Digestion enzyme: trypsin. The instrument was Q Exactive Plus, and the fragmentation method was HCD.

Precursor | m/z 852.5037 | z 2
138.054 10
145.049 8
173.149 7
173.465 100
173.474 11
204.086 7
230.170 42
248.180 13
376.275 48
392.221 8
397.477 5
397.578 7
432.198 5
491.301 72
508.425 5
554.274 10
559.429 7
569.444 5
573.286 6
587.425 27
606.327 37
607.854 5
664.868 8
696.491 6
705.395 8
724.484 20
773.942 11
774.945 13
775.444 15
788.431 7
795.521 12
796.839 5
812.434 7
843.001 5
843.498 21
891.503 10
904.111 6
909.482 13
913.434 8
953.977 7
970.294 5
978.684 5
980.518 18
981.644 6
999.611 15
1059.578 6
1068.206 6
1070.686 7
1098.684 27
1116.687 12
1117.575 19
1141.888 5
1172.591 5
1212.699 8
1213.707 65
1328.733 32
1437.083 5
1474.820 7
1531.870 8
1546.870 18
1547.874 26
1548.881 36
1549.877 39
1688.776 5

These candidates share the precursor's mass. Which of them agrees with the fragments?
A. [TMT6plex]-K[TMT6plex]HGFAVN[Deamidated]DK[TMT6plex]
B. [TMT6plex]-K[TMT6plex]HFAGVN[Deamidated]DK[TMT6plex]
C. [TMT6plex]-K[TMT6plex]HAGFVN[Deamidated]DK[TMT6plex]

Which one? C, [TMT6plex]-K[TMT6plex]HAGFVN[Deamidated]DK[TMT6plex]. Matching the b and y ions to the spectrum gives 13 for A, 13 for B and 15 for C.

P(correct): 0.99
Peak annotations:
  376.275 y(1) +K[TMT6plex]
  491.301 y(2) +D
  606.327 y(3) +N[Deamidated]
  705.395 y(4) +V
  909.482 y(6) +GF
  980.518 y(7) +A
  1117.575 y(8) +H
  587.425 b(1) +[TMT6plex]-K[TMT6plex]
  724.484 b(2) +H
  795.521 b(3) +A
  999.611 b(5) +GF
  1098.684 b(6) +V
  1213.707 b(7) +N[Deamidated]
  1328.733 b(8) +D
  664.868 b(8)^2
  559.429 a(1)
  696.491 a(2)
  1070.686 a(6)
  843.498 precursor-H2O^2
  230.170 intact tag